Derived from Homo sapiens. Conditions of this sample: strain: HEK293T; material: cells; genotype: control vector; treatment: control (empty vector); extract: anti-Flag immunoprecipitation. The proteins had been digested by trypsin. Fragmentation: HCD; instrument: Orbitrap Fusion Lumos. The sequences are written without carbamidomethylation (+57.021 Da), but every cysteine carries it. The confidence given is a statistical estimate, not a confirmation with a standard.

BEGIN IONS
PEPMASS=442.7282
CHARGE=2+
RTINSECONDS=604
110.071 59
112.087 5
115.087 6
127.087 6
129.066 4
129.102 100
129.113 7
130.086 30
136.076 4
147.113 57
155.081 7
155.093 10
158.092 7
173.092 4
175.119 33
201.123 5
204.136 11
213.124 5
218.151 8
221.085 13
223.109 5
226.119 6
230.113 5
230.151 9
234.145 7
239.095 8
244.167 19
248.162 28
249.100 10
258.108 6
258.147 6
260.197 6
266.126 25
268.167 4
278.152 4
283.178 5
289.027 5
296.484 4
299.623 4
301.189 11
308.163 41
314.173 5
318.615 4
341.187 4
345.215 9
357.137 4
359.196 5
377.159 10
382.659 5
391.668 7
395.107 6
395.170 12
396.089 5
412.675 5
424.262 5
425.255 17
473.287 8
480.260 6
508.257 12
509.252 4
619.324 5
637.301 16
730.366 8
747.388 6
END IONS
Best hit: HQEIETK - 60%; or HQLEETK - 40%
Precursor neutral mass: 883.442 Da
Peak assignments, assuming the first: {"147.113": "y(1)", "248.162": "y(2)", "619.324": "y(5)", "747.388": "y(6)", "266.126": "b(2)", "395.170": "b(3)", "508.257": "b(4)", "637.301": "b(5)", "129.102": "y(1)-H2O", "130.086": "y(1)-NH3", "230.151": "y(2)-H2O", "359.196": "y(3)-H2O", "730.366": "y(6)-NH3", "249.100": "b(2)-NH3", "377.159": "b(3)-H2O", "480.260": "a(4)", "110.071": "imm(H)"}